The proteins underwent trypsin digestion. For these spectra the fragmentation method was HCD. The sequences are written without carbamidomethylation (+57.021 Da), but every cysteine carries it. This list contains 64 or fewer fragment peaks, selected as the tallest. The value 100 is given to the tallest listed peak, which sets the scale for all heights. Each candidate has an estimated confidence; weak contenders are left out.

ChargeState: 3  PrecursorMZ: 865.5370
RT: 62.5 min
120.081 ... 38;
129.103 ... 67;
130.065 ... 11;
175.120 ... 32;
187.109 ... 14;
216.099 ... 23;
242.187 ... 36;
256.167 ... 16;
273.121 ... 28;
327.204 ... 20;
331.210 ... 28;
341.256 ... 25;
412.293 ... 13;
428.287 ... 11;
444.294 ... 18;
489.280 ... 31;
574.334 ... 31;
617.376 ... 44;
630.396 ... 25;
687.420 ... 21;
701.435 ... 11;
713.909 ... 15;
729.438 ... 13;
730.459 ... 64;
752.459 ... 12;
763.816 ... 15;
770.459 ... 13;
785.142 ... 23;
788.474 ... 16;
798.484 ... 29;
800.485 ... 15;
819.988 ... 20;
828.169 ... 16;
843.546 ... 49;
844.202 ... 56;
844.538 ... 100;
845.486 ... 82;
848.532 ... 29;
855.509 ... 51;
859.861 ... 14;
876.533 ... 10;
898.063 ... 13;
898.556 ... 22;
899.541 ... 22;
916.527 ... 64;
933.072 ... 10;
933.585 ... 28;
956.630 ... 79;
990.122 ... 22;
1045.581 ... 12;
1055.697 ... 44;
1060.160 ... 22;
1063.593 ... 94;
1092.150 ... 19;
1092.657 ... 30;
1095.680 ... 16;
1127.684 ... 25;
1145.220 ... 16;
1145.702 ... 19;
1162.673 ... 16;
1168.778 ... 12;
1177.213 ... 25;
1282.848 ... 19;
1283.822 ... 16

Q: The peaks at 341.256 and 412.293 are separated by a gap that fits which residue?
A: That is a gap of 71.037, so it matches alanine (A) (residue mass 71.037).

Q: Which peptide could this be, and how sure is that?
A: LKVAGM(ox)LAVGKEVNLVLLLKNLSR
Posterior probability: 99%
Competing matches: none in contention

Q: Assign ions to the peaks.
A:
* 175.120 = y1
* 242.187 = b2
* 327.204 = internal VNL
* 341.256 = b3
* 412.293 = b4
* 489.280 = y4
* 617.376 = y5
* 713.909 = b14++
* 729.438 = b7
* 730.459 = y6
* 770.459 = b15++
* 785.142 = y22+++
* 819.988 = b16++
* 843.546 = y7
* 844.202 = precursor-CH4SO+++
* 844.538 = precursor-CH4SO+++ isotope
* 848.532 = y15++
* 859.861 = precursor-NH3+++
* 876.533 = b17++
* 898.063 = y16++
* 899.541 = b9
* 933.072 = b18++
* 933.585 = y17++
* 956.630 = y8
* 990.122 = y18++
* 1055.697 = y9
* 1060.160 = y20-CH4SO++
* 1092.150 = y20++
* 1092.657 = y20++ isotope
* 1095.680 = y21-CH4SO++
* 1127.684 = y21++
* 1168.778 = y10
* 1177.213 = y22++